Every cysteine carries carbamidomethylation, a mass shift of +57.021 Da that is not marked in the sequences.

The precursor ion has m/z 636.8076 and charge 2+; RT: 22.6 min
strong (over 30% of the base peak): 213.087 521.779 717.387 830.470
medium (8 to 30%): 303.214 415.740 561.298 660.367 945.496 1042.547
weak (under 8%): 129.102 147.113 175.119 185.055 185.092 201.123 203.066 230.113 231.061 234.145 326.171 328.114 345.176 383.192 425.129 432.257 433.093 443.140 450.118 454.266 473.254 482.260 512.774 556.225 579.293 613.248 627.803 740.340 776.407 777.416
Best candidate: DDPDLGVEEKR (0.99)
PTMs: none; Monoisotopic mass: 1271.5994 Da; Share of listed intensity explained: 91%; Cleavages seen: 10 of 10; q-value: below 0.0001; Source protein: Ascorbate transporter (KIW84_045294, A0A9D4XMV0); Species: Pisum sativum; Precursor neutral mass: 1271.601 Da; Order not shown by the fragments: none
Fragment annotation: {"175.119": "y(1)", "303.214": "y(2)", "432.257": "y(3)", "561.298": "y(4)", "660.367": "y(5)", "717.387": "y(6)", "830.470": "y(7)", "415.740": "y(7)++", "945.496": "y(8)", "473.254": "y(8)++", "1042.547": "y(9)", "521.779": "y(9)++", "579.293": "y(10)++", "231.061": "b(2)", "328.114": "b(3)", "443.140": "b(4)", "556.225": "b(5)", "613.248": "b(6)", "512.774": "y(9)-H2O++", "425.129": "b(4)-H2O", "203.066": "a(2)", "627.803": "prec-H2O++", "185.092": "int. DP-CO", "213.087": "int. DP", "326.171": "int. PDL", "383.192": "int. PDLG", "482.260": "int. PDLGV"}

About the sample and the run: Sampled organism(s): Lathyrus oleraceus. Conditions of this sample: material: chloroplast membrane fraction; extract: sucrose gradient membrane fraction, in-gel tryptic digest. Enzyme: trypsin. Measurements were performed with Orbitrap Eclipse as the instrument.